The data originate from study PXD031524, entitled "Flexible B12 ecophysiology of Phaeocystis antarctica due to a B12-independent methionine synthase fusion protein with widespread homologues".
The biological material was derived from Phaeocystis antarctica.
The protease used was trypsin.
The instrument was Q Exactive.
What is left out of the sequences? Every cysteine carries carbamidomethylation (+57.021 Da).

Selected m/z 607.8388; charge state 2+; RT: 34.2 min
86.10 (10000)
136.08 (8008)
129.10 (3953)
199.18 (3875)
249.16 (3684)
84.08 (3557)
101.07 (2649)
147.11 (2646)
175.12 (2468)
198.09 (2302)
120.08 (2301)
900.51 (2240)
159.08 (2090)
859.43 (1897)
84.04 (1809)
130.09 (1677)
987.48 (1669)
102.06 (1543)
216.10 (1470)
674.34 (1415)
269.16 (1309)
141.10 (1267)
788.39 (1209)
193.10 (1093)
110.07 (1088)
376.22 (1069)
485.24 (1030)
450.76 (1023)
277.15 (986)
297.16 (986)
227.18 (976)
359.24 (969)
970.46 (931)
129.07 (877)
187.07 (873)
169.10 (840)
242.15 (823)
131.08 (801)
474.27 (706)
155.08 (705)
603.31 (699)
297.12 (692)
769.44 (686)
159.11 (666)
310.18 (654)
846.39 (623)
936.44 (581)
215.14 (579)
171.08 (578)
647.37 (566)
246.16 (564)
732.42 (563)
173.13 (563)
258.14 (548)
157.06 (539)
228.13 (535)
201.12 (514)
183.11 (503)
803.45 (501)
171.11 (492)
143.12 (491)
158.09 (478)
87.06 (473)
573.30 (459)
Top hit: GASVPASTVNLAK
Match confidence: 99%
Formula: C52H91N15O18 | Monoisotopic mass: 1213.6667 Da | Error: -3.0 ppm | Explained intensity: 38% | Backbone bonds with an ion: 5 of 12 | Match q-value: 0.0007 | Protein match: Amino acid transporter transmembrane domain-containing protein (PANT1444_LOCUS13636, A0A7S0EWJ3) | Position in protein: 66-78 | Protein's organism: Phaeocystis antarctica | Measured neutral mass: 1213.663 Da
Peak labels: {"Imm-K-17": 84.08, "Imm-L/I": 86.10, "Imm-N": 87.06, "a2": 101.07, "b2": 129.07, "y1-18": 129.10, "y1-17": 130.09, "y1": 147.11, "b3-18": 198.09, "y2-17": 201.12, "b3": 216.10, "internal ASV": 258.14, "b4-18": 297.16, "y9^2+": 450.76, "y7": 732.42, "y9": 900.51}